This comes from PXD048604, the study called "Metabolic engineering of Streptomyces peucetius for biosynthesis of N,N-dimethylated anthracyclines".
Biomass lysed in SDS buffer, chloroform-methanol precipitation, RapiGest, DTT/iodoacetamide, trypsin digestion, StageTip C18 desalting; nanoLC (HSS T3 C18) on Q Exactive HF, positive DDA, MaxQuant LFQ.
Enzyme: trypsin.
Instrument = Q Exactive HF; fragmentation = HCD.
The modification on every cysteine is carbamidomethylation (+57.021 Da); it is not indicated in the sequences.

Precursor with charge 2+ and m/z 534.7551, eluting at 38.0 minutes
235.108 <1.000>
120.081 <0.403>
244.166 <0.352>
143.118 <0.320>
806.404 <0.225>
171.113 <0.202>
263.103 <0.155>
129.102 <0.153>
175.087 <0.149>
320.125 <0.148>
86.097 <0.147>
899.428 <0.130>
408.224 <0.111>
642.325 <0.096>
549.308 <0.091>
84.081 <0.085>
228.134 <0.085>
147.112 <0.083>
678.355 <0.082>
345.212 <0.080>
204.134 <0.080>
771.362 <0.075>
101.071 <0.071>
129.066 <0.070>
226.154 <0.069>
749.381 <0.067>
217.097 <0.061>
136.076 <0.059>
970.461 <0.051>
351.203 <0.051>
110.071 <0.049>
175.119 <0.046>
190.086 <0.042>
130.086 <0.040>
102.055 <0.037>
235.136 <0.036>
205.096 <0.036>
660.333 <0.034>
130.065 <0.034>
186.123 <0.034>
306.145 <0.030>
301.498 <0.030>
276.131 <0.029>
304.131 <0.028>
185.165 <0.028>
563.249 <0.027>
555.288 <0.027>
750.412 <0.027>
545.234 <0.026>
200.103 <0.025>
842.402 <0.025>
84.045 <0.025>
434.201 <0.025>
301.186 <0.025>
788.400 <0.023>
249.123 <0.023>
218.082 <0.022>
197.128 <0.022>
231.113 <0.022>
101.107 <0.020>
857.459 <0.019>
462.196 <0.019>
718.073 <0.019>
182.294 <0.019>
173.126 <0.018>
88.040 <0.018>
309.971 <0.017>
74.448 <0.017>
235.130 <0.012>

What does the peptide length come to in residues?
10 residues in total.

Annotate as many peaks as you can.
imm. E-18 (84.045), imm. K-17 (84.081), a1 (88.040), internal-GA-28 (101.071), imm. K (101.107), imm. E (102.055), imm. F (120.081), internal-GA (129.066), y1-18 (129.102), y1-17 (130.086), y1 (147.112), internal-FG (205.096), y2-18 (226.154), internal-FT-18 (231.113), a2 (235.108), y2 (244.166), internal-FT (249.123), b2 (263.103), internal-GFT (306.145), b3 (320.125), y3 (345.212), y5 (549.308), y6-18 (660.333), y6 (678.355), y7 (749.381), y8-18 (788.400), y8 (806.404)

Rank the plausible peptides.
DFGAEGFTPK [99%]
Likely co-fragmented peptide: VAGAESFGFGK [z=2] - b2 (171.113), y2 (204.134), b3 (228.134), y3 (351.203), y4 (408.224), y5 (555.288), y6 (642.325), y7 (771.362), y8 (842.402), y9 (899.428), y10 (970.461)